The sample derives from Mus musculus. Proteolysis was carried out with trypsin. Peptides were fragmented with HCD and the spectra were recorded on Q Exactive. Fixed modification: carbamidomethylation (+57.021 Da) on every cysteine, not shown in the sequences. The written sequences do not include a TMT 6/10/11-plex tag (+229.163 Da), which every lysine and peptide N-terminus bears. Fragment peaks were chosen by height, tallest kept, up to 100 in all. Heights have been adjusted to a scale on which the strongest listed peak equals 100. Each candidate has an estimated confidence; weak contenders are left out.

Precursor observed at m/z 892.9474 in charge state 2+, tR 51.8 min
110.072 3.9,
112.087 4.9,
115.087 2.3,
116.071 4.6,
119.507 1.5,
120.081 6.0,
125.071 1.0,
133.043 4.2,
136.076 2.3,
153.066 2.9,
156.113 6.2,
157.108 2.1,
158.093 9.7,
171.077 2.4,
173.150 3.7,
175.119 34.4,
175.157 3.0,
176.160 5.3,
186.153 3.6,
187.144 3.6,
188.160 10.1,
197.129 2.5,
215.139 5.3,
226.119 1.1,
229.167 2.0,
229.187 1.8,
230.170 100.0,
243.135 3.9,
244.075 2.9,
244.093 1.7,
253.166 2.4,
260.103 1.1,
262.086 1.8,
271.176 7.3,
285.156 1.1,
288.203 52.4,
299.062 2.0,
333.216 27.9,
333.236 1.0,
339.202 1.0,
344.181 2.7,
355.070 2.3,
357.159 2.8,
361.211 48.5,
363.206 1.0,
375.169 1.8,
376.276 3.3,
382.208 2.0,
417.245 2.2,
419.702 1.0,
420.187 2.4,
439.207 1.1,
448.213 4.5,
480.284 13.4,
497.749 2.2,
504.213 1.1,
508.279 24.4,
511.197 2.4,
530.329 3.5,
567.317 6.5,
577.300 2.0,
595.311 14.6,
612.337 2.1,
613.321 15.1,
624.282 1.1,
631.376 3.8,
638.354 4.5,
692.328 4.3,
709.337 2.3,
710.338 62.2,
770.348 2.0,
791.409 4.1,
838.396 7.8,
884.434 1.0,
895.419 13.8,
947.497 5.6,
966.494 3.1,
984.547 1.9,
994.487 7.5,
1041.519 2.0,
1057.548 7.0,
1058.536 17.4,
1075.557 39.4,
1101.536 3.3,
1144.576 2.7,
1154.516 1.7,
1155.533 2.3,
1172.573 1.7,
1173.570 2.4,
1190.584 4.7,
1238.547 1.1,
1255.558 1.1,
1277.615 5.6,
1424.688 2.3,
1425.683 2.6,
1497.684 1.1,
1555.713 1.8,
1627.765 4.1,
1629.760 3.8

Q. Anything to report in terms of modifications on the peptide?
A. Yes, the peptide carries deamidation on N4.

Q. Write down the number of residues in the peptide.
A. Its length is 13 residues.

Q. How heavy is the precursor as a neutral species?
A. 1783.880 Da, i.e. (m/z − 1.00728) × 2.

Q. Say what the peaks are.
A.
mz,ion
175.119,y1+
288.203,y2+
417.245,y3+
530.329,y4+
631.376,y5+
791.409,y6+
947.497,y8+
1075.557,y9+
1190.584,y10+
1277.615,y11+
1424.688,y12+
361.211,b1+
508.279,b2+
595.311,b3+
710.338,b4+
838.396,b5+
895.419,b6+
994.487,b7+
1154.516,b8+
1255.558,b9+
1497.684,b11+
157.108,y1-H2O+
158.093,y1-NH3+
271.176,y2-NH3+
1057.548,y9-H2O+
1058.536,y9-NH3+
1172.573,y10-H2O+
577.300,b3-H2O+
692.328,b4-H2O+
1238.547,b9-NH3+
333.216,a1+
480.284,a2+
567.317,a3+
966.494,a7+
884.434,precursor-NH3++
187.144,int(TL-CO)
197.129,int(TL-H2O)
215.139,int(TL)
243.135,int(LE)
244.075,int(CT-H2O)
244.093,int(N[Deamidated]Q)
262.086,int(CT)
285.156,int(QGV)
344.181,int(TLE)
357.159,int(CTL-H2O)
375.169,int(CTL)
504.213,int(CTLE)
112.087,imm. R-NH3
120.081,imm. F
133.043,imm. C(cam)
230.170,whole tag
1173.570,y10-H2O+ isotope
1425.683,y12+ isotope

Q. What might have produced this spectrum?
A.
- MFSN[Deamidated]QGVCTLEIR 99%

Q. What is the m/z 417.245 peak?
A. For m/z 417.245, the assignment is y3+: the last 3 residues (EIR), charge 1+.

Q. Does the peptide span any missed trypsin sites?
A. It has none.

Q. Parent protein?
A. Myosin-binding protein C, slow-type (Mybpc1, A0A571BEN1), residues 1064 to 1076.